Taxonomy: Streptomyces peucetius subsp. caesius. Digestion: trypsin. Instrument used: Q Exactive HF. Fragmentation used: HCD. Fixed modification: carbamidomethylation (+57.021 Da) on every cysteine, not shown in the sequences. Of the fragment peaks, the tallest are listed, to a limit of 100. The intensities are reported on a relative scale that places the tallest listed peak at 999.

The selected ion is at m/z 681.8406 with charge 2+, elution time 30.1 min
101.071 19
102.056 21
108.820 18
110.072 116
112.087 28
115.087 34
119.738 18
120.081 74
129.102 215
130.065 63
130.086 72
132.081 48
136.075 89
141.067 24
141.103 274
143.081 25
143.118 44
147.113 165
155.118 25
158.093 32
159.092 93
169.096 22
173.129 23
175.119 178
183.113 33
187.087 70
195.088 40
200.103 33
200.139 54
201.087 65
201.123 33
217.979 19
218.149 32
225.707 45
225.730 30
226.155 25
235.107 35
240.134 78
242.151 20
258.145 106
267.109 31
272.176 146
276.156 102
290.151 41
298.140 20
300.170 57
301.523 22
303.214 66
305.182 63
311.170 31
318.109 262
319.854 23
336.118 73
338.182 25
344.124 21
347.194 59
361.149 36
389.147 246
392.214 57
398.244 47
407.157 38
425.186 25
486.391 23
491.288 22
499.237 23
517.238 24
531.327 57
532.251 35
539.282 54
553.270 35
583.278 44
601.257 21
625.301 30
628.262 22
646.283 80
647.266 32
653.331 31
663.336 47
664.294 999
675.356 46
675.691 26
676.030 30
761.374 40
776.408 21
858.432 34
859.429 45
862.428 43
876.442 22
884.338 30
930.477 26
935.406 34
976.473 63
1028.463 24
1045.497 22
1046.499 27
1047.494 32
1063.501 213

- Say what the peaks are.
  y1 +K (147.113) | y2 +R (303.214) | y4 +LD (531.327) | y6 +DD (761.374) | y7 +T (862.428) | y8 +N (976.473) | y9 +S (1063.501) | y9²⁺ (532.251) | y10²⁺ +W (625.301) | b2 +LW (300.170) | y1-H2O (129.102) | y1-NH3 (130.086) | y9-H2O (1045.497) | a2 (272.176) | R-NH3 immonium (112.087) | W immonium (159.092) | y9-H2O iso1 (1046.499) | y9-H2O iso2 (1047.494)

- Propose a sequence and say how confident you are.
  LWSNTDDLDRK
Certainty: confident
Other candidates: none